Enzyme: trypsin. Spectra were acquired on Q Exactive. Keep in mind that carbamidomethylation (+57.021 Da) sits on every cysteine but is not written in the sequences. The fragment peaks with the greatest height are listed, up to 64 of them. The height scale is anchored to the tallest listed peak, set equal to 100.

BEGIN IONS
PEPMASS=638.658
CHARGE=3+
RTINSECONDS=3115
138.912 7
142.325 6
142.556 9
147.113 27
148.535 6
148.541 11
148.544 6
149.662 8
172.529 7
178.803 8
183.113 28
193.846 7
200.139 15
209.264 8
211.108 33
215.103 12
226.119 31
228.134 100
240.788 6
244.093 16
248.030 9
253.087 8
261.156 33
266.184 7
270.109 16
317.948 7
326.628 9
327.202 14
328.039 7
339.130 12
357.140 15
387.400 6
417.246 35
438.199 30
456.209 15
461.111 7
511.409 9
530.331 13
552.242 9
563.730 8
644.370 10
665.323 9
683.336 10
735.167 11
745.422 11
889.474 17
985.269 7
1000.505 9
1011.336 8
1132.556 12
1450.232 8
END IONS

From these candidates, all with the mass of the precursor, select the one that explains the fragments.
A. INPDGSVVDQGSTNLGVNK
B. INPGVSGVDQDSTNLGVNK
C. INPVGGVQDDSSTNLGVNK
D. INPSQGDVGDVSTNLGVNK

A fits best.

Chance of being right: 99%
Ion assignments:
mz,ion
147.113,y1 +K
261.156,y2 +N
417.246,y4 +GV
530.331,y5 +L
644.370,y6 +N
745.422,y7 +T
889.474,y9 +GS
1132.556,y11 +DQ
228.134,b2 +IN
683.336,b7
1000.505,y10-NH3
211.108,b2-NH3
665.323,b7-H2O
200.139,a2
215.103,int. VD
244.093,int. DQ
270.109,int. PDG
357.140,int. PDGS
456.209,int. PDGSV